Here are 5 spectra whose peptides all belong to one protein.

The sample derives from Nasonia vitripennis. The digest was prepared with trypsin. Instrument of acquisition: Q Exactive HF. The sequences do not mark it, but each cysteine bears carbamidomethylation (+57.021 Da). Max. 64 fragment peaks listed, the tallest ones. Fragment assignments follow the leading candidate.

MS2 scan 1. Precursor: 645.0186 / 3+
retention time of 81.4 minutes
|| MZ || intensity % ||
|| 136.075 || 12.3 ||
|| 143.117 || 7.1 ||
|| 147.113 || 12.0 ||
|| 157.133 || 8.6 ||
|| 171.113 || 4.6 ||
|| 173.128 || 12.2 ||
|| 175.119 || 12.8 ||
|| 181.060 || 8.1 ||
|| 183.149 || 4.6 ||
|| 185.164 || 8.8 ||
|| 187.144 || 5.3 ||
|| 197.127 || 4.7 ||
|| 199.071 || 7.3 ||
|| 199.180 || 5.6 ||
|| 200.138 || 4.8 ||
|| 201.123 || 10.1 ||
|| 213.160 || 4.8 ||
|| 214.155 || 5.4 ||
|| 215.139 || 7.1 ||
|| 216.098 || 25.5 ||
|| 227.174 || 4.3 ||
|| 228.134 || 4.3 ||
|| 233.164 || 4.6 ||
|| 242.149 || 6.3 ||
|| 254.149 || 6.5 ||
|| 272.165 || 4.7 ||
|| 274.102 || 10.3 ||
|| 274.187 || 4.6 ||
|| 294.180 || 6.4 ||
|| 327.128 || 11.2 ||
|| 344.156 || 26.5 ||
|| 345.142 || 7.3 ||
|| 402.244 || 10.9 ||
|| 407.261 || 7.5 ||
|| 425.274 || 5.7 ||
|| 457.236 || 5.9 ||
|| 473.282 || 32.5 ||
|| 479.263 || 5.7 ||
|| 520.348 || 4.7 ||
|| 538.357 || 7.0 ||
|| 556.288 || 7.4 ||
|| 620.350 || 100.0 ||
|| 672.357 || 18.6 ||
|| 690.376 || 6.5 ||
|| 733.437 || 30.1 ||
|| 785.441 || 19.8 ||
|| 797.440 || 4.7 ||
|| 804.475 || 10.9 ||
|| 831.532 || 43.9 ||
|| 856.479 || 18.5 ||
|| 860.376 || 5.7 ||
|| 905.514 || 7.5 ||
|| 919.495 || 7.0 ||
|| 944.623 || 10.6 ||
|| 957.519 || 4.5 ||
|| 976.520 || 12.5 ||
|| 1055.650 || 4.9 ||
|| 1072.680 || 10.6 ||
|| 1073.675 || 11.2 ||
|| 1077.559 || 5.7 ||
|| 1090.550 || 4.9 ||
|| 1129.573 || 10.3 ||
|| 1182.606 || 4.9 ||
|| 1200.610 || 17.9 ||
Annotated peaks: y5 = 620.35; y4 = 473.28; y6 = 733.44; b7 = 785.44; b6 = 672.36; b8 = 856.48; b12 = 1200.61; y1 = 175.12; y9 = 976.52; internal SL-CO = 173.13; y7 = 804.48; y3 = 402.24; b11 = 1129.57; internal TGD = 274.10; internal SL = 201.12; internal VL-CO = 185.16; b11-H2O²⁺ = 556.29; internal ATGD = 345.14; y8 = 919.50; b9²⁺ = 479.26; y10 = 1077.56; b12-H2O = 1182.61; internal VL = 213.16; internal QV-CO = 200.14; y2 = 274.19; b9 = 957.52; internal QV = 228.13
Sequence: KSLDEVLATGDAIFAQVR
Estimated probability: 99%

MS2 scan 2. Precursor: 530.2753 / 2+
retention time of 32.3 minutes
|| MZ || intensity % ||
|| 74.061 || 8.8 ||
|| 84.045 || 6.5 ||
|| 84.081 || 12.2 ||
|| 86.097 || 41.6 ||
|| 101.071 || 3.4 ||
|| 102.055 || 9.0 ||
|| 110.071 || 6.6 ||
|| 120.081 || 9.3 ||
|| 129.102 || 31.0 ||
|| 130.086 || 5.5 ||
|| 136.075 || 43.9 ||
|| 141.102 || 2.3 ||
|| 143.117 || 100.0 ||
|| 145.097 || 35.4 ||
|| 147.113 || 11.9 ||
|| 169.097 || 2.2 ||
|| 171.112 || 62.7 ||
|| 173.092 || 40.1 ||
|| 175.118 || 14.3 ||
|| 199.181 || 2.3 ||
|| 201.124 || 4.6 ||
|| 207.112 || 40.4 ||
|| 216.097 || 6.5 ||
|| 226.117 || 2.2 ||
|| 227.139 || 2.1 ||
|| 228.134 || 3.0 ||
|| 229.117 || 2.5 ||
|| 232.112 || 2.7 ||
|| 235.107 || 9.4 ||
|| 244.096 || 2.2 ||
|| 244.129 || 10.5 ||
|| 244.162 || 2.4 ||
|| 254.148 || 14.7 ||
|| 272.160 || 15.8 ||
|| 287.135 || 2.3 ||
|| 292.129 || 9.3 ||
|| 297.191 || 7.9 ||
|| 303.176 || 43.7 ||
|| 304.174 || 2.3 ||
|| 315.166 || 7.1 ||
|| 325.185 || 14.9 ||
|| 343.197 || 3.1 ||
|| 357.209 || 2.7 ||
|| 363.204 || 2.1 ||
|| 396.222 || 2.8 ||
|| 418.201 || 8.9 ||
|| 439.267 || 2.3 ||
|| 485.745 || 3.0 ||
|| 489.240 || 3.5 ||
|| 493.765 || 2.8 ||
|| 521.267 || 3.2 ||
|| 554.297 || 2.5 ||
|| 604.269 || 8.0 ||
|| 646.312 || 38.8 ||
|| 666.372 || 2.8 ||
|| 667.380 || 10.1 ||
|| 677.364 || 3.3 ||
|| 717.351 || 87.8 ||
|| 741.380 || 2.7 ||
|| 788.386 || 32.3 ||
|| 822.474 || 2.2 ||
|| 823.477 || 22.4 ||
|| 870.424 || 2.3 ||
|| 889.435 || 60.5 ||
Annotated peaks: a2 = 143.12; y7 = 717.35; b2 = 171.11; y9 = 889.44; y3 = 303.18; immonium L/I = 86.10; internal TA = 173.09; y6 = 646.31; internal TA-CO = 145.10; y8 = 788.39; b3 = 272.16; b4-H2O = 325.19; b3-H2O = 254.15; y1 = 175.12; internal TAA = 244.13; y4 = 418.20; immonium T = 74.06; internal VT = 201.12; prec-H2O²⁺ = 521.27; b4 = 343.20; y10-H2O²⁺ = 485.75; b5-H2O = 396.22; internal DL = 229.12; a3 = 244.16; internal TAA-H2O = 226.12
Sequence: AVTAADLDGAR
Estimated probability: 99%

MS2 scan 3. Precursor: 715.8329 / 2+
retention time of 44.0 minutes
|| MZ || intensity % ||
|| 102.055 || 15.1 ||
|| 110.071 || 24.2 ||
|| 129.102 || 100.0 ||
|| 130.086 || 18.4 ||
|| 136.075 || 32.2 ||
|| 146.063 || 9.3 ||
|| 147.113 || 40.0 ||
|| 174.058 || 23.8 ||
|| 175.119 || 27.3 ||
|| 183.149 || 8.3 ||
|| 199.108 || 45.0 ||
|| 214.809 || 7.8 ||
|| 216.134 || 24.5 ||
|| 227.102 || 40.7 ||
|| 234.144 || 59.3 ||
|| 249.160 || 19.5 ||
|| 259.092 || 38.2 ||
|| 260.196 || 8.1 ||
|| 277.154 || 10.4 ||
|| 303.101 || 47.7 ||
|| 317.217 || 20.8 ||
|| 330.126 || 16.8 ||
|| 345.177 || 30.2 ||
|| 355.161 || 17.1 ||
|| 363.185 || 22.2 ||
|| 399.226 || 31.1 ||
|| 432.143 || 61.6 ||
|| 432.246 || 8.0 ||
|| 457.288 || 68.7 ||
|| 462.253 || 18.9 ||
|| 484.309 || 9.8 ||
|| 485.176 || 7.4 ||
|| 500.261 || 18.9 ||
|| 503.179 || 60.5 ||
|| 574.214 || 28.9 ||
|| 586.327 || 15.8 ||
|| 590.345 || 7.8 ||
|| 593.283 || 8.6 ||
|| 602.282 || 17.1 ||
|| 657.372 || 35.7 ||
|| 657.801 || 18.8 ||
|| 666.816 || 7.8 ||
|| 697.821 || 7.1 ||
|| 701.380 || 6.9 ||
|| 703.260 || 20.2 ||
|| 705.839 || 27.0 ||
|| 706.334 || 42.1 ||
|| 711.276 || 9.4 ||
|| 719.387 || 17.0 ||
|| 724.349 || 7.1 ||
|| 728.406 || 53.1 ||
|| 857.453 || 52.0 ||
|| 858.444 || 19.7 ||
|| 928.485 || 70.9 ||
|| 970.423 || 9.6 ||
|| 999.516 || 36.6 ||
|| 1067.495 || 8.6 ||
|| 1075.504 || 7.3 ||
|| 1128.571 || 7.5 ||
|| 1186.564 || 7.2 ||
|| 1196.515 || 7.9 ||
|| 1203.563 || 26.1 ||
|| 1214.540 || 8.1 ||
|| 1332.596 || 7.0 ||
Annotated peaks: y9 = 928.49; y4 = 457.29; b3 = 432.14; b4 = 503.18; y7 = 728.41; y8 = 857.45; b2 = 303.10; internal EP-CO = 199.11; internal EP = 227.10; internal EE = 259.09; y10 = 999.52; y6 = 657.37; b5 = 574.21; y1 = 175.12; b1 = 174.06; b6 = 703.26; y10²⁺ = 500.26; internal AEPG = 355.16; internal EEA = 330.13; y5 = 586.33; immonium E = 102.06; a1 = 146.06; y11 = 1128.57; b4-H2O = 485.18
Sequence: (ac)-MEEAAEAAEPGKR
Estimated probability: 99%

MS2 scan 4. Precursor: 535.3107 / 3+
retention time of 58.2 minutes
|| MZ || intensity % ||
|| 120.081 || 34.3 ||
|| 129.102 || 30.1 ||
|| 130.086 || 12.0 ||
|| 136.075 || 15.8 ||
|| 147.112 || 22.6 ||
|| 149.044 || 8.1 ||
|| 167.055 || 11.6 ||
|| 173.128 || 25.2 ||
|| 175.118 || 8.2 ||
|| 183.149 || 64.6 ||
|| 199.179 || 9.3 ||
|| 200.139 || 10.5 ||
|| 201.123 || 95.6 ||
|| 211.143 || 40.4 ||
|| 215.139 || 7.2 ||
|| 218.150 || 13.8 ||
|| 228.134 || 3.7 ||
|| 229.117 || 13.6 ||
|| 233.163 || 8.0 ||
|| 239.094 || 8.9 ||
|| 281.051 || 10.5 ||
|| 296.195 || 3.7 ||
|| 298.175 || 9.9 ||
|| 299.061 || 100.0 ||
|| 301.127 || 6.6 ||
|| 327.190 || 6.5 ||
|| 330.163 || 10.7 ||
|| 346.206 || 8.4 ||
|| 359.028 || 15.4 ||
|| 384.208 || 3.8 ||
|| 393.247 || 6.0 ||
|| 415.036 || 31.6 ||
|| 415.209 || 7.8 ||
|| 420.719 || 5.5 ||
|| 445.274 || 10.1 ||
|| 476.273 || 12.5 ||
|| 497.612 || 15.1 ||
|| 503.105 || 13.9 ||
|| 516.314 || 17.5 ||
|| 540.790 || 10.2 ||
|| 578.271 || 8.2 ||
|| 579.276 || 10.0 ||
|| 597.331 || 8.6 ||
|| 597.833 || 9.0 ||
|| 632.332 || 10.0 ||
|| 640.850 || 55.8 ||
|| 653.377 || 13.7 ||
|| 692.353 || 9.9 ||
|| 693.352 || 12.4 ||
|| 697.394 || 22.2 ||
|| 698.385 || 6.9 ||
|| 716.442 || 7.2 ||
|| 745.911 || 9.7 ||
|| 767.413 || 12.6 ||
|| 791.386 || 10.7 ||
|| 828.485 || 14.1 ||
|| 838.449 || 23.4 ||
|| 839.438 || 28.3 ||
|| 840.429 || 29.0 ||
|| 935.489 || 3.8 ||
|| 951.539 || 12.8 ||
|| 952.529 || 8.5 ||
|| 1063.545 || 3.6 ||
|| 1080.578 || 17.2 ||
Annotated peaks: y2-NH3 = 201.12; a2 = 183.15; y12²⁺ = 640.85; b2 = 211.14; y1-H2O = 129.10; y8 = 838.45; y1 = 147.11; y13²⁺ = 697.39; y5 = 516.31; y10 = 1080.58; y14³⁺ = 497.61; y2 = 218.15; b6 = 653.38; b9 = 951.54; y7 = 767.41; y9²⁺ = 476.27; y1-NH3 = 130.09; internal SIE = 330.16; y2-H2O = 200.14; y10²⁺ = 540.79; y4 = 445.27; y12-NH3²⁺ = 632.33; internal PLS = 298.18; y14²⁺ = 745.91; y11²⁺ isotope = 597.83; y11²⁺ = 597.33; y3 = 346.21; y6²⁺ = 327.19; b4-H2O = 393.25; y7²⁺ = 384.21; internal VQ = 228.13; y10-NH3 = 1063.55
Sequence: LPLSIELANHAVQAK
Estimated probability: 99%

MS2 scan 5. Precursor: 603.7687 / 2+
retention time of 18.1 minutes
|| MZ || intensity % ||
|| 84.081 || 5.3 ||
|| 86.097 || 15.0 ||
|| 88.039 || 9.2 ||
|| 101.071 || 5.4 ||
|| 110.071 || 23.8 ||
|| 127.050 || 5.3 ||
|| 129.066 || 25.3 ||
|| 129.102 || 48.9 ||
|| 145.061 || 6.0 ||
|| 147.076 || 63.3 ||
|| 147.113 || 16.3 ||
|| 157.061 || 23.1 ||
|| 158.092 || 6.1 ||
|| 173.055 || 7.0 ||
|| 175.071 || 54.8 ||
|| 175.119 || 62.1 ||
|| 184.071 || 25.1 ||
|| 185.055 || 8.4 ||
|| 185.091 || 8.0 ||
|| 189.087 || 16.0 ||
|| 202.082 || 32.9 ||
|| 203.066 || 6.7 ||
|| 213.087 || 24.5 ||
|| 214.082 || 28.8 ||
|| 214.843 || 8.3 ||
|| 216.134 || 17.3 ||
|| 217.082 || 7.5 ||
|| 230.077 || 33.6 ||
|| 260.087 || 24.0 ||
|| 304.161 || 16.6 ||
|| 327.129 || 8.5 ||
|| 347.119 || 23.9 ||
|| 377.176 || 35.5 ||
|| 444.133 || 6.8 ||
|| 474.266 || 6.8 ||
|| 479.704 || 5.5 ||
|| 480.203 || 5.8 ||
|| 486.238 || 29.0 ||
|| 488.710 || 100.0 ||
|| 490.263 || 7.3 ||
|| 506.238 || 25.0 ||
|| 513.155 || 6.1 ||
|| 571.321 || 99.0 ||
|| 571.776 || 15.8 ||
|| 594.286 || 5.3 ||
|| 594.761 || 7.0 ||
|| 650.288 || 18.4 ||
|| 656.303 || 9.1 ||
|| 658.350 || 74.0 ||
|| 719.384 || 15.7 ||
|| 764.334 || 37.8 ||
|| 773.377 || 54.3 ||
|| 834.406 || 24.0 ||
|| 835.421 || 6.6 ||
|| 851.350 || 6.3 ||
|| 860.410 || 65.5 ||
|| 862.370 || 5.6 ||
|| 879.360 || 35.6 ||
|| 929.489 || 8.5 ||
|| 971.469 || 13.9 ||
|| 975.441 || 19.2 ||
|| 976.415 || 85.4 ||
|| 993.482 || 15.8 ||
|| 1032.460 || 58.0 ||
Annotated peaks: y5 = 571.32; y6 = 658.35; y8 = 860.41; a2 = 147.08; y1 = 175.12; y10 = 1032.46; b2 = 175.07; y7 = 773.38; b3-H2O = 214.08; internal SGD = 260.09; b4 = 347.12; b2-H2O = 157.06; y9 = 975.44; y2 = 304.16; immonium L/I = 86.10; immonium D = 88.04; internal DS-H2O = 185.06; internal SP = 185.09; prec-H2O²⁺ = 594.76; internal GD = 173.06; y4 = 474.27; internal DS = 203.07; y1-NH3 = 158.09; internal SG = 145.06; y9-NH3²⁺ isotope = 480.20; y9-NH3²⁺ = 479.70; internal SG-H2O = 127.05
Sequence: SSGDSDSPGLER
Estimated probability: 90%
Probable co-eluting peptide: NDPDNCISDR, charge 2, m/z 603.25; its peaks: b2 = 230.08; b3 = 327.13; y3 = 377.18; y4 = 490.26; y5 = 650.29; y6 = 764.33; y7 = 879.36; y8 = 976.42

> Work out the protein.
Uncharacterized protein (A0A7M7LJE6).